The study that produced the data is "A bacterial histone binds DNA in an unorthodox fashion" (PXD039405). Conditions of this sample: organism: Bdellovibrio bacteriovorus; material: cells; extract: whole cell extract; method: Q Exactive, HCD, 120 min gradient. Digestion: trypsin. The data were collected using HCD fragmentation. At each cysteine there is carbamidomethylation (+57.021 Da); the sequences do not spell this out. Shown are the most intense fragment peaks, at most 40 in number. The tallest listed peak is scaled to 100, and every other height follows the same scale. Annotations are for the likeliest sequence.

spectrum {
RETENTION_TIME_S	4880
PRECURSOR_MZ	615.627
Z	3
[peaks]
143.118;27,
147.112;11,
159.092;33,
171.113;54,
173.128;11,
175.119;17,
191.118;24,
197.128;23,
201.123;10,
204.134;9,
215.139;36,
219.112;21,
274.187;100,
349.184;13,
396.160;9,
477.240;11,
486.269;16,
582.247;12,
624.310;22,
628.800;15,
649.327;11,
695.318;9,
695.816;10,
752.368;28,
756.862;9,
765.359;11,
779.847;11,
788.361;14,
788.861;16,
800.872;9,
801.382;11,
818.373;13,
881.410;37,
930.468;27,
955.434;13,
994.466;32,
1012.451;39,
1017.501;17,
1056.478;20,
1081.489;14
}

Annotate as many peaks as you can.
175.119 y1 +R; 274.187 y2 +V; 486.269 y4 +PD; 649.327 y5 +Y; 994.466 y8 +PTM[+15.9949]; 1081.489 y9 +S; 695.318 y12²⁺ +GNH; 788.361 y13²⁺ +W; 171.113 b2 +VA; 1017.501 y9-CH4SO; 779.847 y13-NH3²⁺; 930.468 b9-H2O; 143.118 a2; 396.160 GNHS internal; 159.092 immonium W; 695.816 y12²⁺ 13C; 788.861 y13²⁺ 13C

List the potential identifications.
VAVWGNHSPTM[+15.9949]YPDVR
Certainty: fairly high
Next best: none close

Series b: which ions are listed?
b2.